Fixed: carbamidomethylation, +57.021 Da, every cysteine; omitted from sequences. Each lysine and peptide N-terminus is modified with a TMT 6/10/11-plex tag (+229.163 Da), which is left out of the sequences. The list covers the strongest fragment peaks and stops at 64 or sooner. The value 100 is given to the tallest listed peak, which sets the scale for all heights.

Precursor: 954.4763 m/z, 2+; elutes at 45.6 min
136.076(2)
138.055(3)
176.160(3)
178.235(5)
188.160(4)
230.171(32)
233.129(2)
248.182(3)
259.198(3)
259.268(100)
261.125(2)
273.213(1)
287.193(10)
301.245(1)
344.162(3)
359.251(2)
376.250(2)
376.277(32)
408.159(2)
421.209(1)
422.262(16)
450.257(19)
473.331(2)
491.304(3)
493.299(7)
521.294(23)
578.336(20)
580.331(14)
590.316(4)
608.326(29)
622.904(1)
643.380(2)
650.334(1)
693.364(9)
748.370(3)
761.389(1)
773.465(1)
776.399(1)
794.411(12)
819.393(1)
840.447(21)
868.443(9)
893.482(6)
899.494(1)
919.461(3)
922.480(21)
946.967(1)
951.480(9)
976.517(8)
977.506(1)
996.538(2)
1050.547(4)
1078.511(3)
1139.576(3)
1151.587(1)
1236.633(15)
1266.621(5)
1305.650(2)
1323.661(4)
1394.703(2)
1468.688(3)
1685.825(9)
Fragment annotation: 376.277 (y1) | 491.304 (y2) | 578.336 (y3) | 693.364 (y4) | 794.411 (y5) | 893.482 (y6) | 287.193 (b1) | 450.257 (b2) | 521.294 (b3) | 608.326 (b4) | 868.443 (b6) | 359.251 (y1-NH3) | 776.399 (y5-H2O) | 976.517 (y7-CH4SO) | 1139.576 (y8-CH4SO) | 1236.633 (y9-CH4SO) | 1323.661 (y10-CH4SO) | 1394.703 (y11-CH4SO) | 590.316 (b4-H2O) | 951.480 (b7-CH4SO) | 1050.547 (b8-CH4SO) | 1266.621 (b10-CH4SO) | 1468.688 (b12-CH4SO) | 259.198 (a1) | 422.262 (a2) | 493.299 (a3) | 580.331 (a4) | 840.447 (a6) | 922.480 (parent-CH4SO++) | 408.159 (internal PYM[+15.9949]) | 136.076 (imm(Y)) | 230.171 (intact tag)
Peptide call: GYASPYM[+15.9949]VTDSDK, 99%
Mods: oxidation on M7
Formula: C78[13C]8H132N16[15N]2O28S
Share of listed intensity explained: 68%
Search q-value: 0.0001
Order not shown by the fragments: P5-Y6

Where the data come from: The biological source of the sample is Bacillus subtilis PY79. Recorded for this sample: strain: PY79; material: mature spores; extract: high pH reversed-phase peptide fraction; fraction: 3. Digestion protease: trypsin. Instrument for these spectra: Orbitrap Fusion.